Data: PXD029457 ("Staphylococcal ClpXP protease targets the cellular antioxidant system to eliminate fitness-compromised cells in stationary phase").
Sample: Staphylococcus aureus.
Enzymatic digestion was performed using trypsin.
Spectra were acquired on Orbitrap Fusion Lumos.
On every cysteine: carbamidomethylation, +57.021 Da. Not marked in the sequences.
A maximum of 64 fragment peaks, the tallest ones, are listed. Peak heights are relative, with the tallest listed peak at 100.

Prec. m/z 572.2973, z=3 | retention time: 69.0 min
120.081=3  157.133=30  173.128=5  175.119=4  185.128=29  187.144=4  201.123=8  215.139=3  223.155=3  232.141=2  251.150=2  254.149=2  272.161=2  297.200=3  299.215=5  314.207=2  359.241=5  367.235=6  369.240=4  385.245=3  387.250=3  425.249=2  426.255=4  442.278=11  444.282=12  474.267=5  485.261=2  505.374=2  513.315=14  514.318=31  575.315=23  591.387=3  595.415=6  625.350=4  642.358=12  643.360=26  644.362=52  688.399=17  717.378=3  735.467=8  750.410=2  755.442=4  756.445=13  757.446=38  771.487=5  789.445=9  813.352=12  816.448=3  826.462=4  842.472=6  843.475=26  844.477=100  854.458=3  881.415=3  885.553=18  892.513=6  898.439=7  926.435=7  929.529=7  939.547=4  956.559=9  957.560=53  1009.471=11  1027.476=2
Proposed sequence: FEIHGDNLTITDAIR - 90%
Elemental formula: C75H119N21O25
Calculated monoisotopic mass: 1713.8686 Da
Matched intensity: 15%
Bonds covered: 7 of 14
Measured neutral mass: 1713.870 Da
Order not fixed by the main ion series: F1-N7, A13-I14
Annotated peaks:
575.32	y(5)
688.40	y(6)
813.35	b(7)
1009.47	b(9)-H2O
789.45	y(7)
898.44	a(8)
926.44	b(8)
474.27	y(4)
359.24	y(3)
175.12	y(1)
120.08	imm. F
1027.48	b(9)